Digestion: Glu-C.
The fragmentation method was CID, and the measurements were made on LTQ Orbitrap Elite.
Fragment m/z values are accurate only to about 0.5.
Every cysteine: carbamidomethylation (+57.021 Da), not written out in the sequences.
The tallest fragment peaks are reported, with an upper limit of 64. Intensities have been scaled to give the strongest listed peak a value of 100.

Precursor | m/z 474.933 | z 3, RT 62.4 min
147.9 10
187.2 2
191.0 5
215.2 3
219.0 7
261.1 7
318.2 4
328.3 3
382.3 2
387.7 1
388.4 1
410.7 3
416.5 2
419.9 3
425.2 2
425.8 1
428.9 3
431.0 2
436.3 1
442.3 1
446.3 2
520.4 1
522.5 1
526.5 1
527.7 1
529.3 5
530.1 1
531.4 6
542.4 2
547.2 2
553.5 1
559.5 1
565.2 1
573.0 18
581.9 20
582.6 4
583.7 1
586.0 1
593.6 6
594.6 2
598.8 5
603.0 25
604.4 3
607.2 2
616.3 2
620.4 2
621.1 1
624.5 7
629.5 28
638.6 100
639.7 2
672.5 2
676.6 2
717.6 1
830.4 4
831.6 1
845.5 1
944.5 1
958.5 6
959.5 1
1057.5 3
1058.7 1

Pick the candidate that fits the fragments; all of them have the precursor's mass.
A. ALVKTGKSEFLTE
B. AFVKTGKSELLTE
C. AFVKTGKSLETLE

AFVKTGKSLETLE, option C. b and y ions matched: 4 for A, 12 for B and 14 for C.

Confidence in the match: confident
Ion assignments: 147.9 [y1] | 191.0 [a2] | 219.0 [b2] | 261.1 [y2] | 318.2 [b3] | 446.3 [b4] | 529.3 [b5-H2O] | 530.1 [b5-H2O isotope] | 531.4 [b10++] | 573.0 [b11-H2O++] | 581.9 [b11++] | 603.0 [y11++] | 629.5 [b12-H2O++] | 638.6 [b12++]